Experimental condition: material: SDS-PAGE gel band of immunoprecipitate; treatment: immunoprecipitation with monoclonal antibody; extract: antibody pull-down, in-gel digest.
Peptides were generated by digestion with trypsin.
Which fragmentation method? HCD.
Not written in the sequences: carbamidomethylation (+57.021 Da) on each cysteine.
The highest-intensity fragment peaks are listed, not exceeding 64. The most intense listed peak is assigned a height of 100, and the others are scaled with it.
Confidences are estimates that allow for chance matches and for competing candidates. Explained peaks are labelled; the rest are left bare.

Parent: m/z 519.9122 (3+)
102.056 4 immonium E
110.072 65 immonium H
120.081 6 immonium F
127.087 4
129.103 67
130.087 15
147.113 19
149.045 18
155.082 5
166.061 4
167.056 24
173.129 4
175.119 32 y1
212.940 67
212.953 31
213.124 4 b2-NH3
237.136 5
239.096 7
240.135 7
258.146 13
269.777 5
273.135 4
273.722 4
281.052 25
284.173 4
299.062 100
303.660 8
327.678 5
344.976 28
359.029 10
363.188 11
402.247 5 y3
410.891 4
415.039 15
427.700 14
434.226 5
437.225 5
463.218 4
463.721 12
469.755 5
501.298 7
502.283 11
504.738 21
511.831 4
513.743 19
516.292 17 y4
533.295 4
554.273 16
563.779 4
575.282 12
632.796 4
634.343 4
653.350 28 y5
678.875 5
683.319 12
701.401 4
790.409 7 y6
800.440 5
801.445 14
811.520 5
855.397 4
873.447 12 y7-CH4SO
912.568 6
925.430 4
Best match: KTDFEM(+15.99)HHNINR
ID confidence: 90%
Modifications: oxidation on M6
Precursor error: -0.4 ppm
Share of listed intensity explained: 20%
Cleavages seen: 5 of 11
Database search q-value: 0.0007
Protein match: Dedicator of cytokinesis protein 10 (DOCK10, Q96BY6)
Position in protein: 1965-1976
Taxon: Homo sapiens
Probably mixed in: HYRGPAGDATVASEK [z=3] - 147.113 is y1, 363.188 is y3, 434.226 is y4, 533.295 is y5, 634.343 is y6, 925.430 is b9